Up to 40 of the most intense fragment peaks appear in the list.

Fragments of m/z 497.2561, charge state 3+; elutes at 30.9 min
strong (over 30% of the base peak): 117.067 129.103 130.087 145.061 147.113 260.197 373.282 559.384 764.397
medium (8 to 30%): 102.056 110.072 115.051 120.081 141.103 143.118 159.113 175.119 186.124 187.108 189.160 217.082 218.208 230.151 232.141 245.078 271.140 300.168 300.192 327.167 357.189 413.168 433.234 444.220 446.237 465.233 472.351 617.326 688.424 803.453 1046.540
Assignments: 102.056 -> E immonium; 115.051 -> int. GG; 117.067 -> a2; 129.103 -> y1-H2O; 130.087 -> y1-NH3; 145.061 -> b2; 147.113 -> y1; 159.113 -> int. SV-CO; 187.108 -> int. SV; 217.082 -> int. ES; 245.078 -> int. ED; 260.197 -> y2; 300.168 -> int. GK[GG]; 300.192 -> int. SVI; 357.189 -> int. GGK[GG]; 373.282 -> y3; 444.220 -> b4; 472.351 -> y4; 559.384 -> y5; 688.424 -> y6; 803.453 -> y7; 1046.540 -> y10
Shortlist:
1. SGGK[GG]GGEDESVILK 99%
Molecular formula: C61H104N18O25
Bonds covered: 9 of 13
Species: Homo sapiens
Neutral mass: 1488.746 Da
Order taken from the database: S1-G2, G3-K4, G5-E7

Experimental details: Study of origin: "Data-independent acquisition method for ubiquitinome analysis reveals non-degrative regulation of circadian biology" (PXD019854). In terms of species, the sample is from Homo sapiens. Sample details: strain: U2OS; material: cells; treatment: MG132 (proteasome inhibitor); dose: 10 µM; time: 4 h; medium: DMEM with 10% fetal bovine serum; extract: diGly (K-ε-GG) antibody enrichment; fraction: pool P2. Peptides were produced with trypsin as the protease. Spectra were acquired by HCD fragmentation; the instrument was Q Exactive.